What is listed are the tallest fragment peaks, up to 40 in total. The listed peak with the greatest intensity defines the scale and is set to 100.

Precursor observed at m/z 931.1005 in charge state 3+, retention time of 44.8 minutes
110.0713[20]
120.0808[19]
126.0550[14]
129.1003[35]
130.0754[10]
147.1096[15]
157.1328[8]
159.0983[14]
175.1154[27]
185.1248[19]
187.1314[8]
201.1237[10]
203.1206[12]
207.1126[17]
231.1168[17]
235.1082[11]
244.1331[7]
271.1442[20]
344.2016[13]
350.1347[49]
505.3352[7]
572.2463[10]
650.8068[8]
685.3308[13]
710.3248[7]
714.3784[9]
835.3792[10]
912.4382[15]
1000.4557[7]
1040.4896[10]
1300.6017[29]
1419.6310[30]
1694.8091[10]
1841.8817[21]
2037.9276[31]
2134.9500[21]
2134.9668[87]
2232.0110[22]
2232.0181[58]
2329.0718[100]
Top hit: SFDIPPPPMDKEHPYYQNISMER, probable
Modifications: none
Chemical formula: C125H183N31O38S2
Theoretical neutral mass: 2790.2782 Da
Cleavages seen: 9 of 22
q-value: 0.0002
Protein: Phosphoglycerate mutase (EOD39_19926, A0A444UWU5)
Observed mass: 2790.280 Da
Residues whose order the peaks leave open: S1-F2, P8-D10, K11-H13, P14-Y15, Y16-R23
Peak assignments:
y19: 2329.0718
y17: 2134.9668
y18: 2232.0181
b3: 350.1347
y16: 2037.9276
y11-H2O: 1419.6310
y10: 1300.6017
H immonium: 110.0713
F immonium: 120.0808
a2: 207.1126
b2: 235.1082
y13: 1694.8091
internal IS: 201.1237
y8: 1040.4896
y10²⁺: 650.8068
y11-H2O²⁺: 710.3248

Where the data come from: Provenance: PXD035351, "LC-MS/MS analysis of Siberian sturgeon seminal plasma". Biological source: Acipenser baerii. Recorded for this sample: material: seminal plasma; treatment: LH-RH injection. Enzyme used for proteolysis: trypsin. For these measurements the instrument was Orbitrap Exploris 480.